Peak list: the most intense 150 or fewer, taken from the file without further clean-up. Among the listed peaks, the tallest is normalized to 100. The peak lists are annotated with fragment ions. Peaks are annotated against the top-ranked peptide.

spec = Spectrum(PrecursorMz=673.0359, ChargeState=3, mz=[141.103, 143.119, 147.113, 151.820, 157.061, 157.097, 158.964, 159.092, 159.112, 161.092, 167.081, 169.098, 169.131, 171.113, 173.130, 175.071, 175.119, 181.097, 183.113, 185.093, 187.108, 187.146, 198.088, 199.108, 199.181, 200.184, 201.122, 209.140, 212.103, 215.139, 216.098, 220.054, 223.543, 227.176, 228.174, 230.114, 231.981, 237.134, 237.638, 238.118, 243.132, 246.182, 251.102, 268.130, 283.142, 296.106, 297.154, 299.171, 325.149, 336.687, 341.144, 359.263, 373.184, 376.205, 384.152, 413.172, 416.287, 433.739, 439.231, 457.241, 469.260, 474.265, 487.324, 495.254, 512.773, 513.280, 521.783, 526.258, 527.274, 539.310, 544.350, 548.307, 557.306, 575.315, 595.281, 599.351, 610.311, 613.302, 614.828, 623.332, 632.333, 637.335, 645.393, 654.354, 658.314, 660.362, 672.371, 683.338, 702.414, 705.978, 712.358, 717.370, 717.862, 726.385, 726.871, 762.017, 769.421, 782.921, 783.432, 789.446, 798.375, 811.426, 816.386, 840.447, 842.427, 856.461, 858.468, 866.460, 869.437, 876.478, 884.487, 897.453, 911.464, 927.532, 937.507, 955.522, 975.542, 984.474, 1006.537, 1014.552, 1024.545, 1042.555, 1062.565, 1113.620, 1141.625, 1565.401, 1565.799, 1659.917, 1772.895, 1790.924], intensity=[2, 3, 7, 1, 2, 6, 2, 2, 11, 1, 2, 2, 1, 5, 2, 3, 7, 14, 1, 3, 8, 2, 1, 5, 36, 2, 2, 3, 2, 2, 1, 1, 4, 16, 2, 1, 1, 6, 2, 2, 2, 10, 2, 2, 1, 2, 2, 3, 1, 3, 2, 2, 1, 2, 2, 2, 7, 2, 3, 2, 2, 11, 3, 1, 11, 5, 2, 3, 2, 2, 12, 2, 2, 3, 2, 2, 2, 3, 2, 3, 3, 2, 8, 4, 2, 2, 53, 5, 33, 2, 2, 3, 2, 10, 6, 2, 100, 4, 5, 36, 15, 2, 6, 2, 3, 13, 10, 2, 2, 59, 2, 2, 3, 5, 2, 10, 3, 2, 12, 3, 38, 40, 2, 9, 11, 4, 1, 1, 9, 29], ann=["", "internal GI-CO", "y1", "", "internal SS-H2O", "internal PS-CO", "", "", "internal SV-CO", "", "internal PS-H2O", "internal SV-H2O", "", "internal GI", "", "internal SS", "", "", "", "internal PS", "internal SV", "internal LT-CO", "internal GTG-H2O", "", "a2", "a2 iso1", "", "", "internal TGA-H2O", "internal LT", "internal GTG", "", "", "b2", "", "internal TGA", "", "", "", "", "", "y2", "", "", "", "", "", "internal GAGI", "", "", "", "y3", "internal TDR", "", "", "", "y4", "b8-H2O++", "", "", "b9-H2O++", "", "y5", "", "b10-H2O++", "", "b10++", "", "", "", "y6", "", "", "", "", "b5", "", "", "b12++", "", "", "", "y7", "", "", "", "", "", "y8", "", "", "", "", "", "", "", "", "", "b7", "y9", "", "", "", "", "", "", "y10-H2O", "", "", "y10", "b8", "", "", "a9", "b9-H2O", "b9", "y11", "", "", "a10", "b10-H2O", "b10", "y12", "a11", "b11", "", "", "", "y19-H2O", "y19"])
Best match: LLTDRPSTASVSSGTGAGIVK - 99%
Modified residues: none | Theoretical neutral mass: 2016.0851 Da | Precursor error: +0.4 ppm | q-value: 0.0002 | Protein: F-actin-capping protein subunit alpha (BJF96_g2894, A0AA45ANG6) | Species: Verticillium dahliae | Observed mass: 2016.086 Da | Residues whose order the peaks leave open: T3-R5, P6-S7

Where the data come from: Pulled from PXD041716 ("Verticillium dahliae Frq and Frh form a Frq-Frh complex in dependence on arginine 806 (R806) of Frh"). The sample was sourced from Verticillium dahliae JR2. The peptides result from digestion with trypsin. Instrument: Q Exactive HF. Multiply charged fragments may be listed at their singly charged m/z, since the data were charge-deconvoluted.